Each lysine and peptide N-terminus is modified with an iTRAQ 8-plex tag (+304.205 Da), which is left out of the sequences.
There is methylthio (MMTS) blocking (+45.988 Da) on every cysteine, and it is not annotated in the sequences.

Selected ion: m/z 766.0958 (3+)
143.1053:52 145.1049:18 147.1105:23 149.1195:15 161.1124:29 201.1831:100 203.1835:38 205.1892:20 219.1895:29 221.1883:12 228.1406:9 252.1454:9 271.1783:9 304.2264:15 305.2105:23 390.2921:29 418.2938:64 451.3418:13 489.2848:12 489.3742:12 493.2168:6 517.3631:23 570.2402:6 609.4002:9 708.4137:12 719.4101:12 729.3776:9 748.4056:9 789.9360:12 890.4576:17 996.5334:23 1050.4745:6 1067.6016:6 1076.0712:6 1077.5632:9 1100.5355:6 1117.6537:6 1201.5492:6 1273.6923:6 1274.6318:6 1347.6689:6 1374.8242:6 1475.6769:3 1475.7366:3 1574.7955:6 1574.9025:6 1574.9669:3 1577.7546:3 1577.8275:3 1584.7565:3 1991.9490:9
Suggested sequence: LVSDGNINSDRIQEK (prob. 90%)
Formula: C83[13C]14H166N28[15N]2O33
Calculated mass: 2295.2644 Da
Cleavages seen: 5 of 14
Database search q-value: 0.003
Precursor neutral mass: 2295.266 Da
Residues the ladder does not order: S3-D4, G5-R11, Q13-K15
Marked peaks:
* 305.21 = intact tag
* 390.29 = a1+
* 418.29 = b1+
* 489.37 = a2+
* 517.36 = b2+
* 708.41 = y3+
* 719.41 = b4+
* 729.38 = b11-H2O++
* 890.46 = y13++
* 1475.74 = b11+
* 1577.83 = y11+

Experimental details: Taxon: Homo sapiens. The sample: strain: Calu-3; material: cells. Enzyme: trypsin. The experiment used TripleTOF 5600 as its mass spectrometer.